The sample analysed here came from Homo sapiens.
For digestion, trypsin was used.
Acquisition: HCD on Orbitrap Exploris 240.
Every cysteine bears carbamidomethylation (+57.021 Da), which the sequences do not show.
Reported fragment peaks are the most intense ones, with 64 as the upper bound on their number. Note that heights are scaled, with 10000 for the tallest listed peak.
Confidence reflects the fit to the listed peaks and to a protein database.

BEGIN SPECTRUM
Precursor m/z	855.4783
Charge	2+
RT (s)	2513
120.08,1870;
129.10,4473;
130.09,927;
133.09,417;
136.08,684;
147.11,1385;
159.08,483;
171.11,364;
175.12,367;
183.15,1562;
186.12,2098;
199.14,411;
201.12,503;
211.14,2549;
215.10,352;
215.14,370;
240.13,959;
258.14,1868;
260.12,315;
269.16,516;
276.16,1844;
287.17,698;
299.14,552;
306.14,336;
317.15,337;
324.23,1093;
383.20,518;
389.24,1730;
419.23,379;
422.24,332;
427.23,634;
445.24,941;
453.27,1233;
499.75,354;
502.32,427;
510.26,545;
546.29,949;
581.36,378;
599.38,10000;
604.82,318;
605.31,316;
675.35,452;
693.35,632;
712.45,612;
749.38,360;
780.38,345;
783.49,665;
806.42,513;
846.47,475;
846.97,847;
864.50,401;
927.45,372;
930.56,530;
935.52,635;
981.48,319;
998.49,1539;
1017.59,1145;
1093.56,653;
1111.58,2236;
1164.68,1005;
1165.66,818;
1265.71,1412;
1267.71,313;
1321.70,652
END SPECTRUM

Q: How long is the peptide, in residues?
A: Length: 16 residues.

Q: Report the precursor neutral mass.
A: 1708.942 Da, obtained as 2 × (m/z − 1.00728).

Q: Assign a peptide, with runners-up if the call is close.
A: TGTGKTFSFAIPLIEK
ID confidence: 0.99

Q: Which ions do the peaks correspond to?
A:
  599.38 y5
  129.10 y1-H2O
  211.14 int. IP
  1111.58 b11
  186.12 int. GK
  120.08 imm F
  258.14 y2-H2O
  276.16 y2
  389.24 y3
  183.15 int. IP-CO
  998.49 b10
  1265.71 y11
  147.11 y1
  453.27 int. PLIE
  1017.59 y9
  324.23 int. IPL
  1164.68 y10
  546.29 b6
  445.24 b5
  130.09 y1-NH3
  846.97 prec-NH3(2+)
  287.17 int. TGK
  783.49 y7
  1093.56 b11-H2O
  1321.70 b13
  427.23 b5-H2O
  693.35 b7
  712.45 y6
  299.14 b4-H2O
  930.56 y8
  269.16 int. TGK-H2O
  159.08 b2
  846.47 prec-H2O(2+)
  675.35 b7-H2O
  502.32 y4
  419.23 int. SFAI
  581.36 y5-H2O
  927.45 b9
  499.75 b10(2+)
  780.38 b8
  317.15 b4
  306.14 int. SFA
  981.48 b10-NH3
  604.82 b12(2+)
  260.12 b3

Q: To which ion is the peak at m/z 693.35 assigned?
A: Ion: b7. m/z: 693.35. Corresponds to the first 7 residues (TGTGKTF), charge 1+.